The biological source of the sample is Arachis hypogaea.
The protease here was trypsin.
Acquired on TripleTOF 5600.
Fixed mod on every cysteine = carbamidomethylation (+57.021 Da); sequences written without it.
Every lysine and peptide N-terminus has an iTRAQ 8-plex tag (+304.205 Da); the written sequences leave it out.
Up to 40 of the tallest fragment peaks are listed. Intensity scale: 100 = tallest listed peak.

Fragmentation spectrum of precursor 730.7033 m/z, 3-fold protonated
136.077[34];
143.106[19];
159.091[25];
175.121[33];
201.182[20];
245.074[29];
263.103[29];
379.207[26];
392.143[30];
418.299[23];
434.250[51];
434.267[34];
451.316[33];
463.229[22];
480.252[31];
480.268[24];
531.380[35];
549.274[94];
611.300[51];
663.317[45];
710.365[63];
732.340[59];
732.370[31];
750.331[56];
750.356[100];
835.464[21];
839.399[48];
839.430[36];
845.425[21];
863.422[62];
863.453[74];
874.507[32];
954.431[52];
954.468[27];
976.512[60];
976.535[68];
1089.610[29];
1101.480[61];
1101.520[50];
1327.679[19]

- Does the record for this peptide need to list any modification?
  No, none to report.

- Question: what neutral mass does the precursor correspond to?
  Multiplying (m/z − 1.00728) by 3 gives a neutral mass of 2189.088 Da.

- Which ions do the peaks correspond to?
  y1 +R at 175.121, y3 +GF at 379.207, y4 +T at 480.252, y5 +M at 611.300, y6 +V at 710.365, y7 +E at 839.399, y8 +D at 954.431, y9 +F at 1101.520, y11 +LI at 1327.679, b1 +E at 434.250, b3 +ND at 663.317, b4 +S at 750.356, b5 +L at 863.453, b6 +L at 976.535, b7 +I at 1089.610, y4-NH3 at 463.229, b4-H2O at 732.340, b5-H2O at 845.425, int(DE) at 245.074, int(FD) at 263.103, int(FDE) at 392.143

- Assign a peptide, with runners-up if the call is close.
  ENDSLLIFDEVMTGFR
Certainty: 99%

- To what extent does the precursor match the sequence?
  Theoretical m/z = 730.7067, thus error = -4.6 ppm.

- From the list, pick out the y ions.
  y1, y3, y4, y5, y6, y7, y8, y9 and y11.

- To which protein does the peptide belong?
  glutamate-1-semialdehyde 2,1-aminomutase (Ahy_B06g079795, A0A444YG97), residues 278 to 293.